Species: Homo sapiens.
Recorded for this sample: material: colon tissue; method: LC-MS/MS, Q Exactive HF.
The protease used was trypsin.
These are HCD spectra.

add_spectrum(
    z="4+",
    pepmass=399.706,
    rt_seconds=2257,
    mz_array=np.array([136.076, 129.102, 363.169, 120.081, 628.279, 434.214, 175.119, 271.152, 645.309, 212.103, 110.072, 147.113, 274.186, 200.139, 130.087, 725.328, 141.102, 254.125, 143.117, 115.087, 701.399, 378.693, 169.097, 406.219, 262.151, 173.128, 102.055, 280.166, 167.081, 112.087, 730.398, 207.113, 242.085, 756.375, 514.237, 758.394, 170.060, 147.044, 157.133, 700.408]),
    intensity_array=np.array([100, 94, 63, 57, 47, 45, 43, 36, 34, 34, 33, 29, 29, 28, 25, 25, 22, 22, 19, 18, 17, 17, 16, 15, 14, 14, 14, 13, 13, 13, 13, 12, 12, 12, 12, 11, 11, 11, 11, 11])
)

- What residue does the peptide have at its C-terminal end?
  Arginine, written R.

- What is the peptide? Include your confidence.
  NRYPNILPNDHSR (confidence 99%)

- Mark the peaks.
  Imm-H = 110.072, Imm-R-17 = 112.087, Imm-Y = 136.076, y1 = 175.119, PN internal = 212.103, b2-17 = 254.125, y2 = 262.151, b2 = 271.152, y6^2 = 363.169, a3 = 406.219, b3 = 434.214, y4 = 514.237, y5 = 628.279, b5 = 645.309, y6 = 725.328, a6 = 730.398, b6 = 758.394

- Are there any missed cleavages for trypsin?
  1, C-terminal to R2.

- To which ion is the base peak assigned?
  m/z 136.076: Imm-Y, the immonium ion of tyrosine.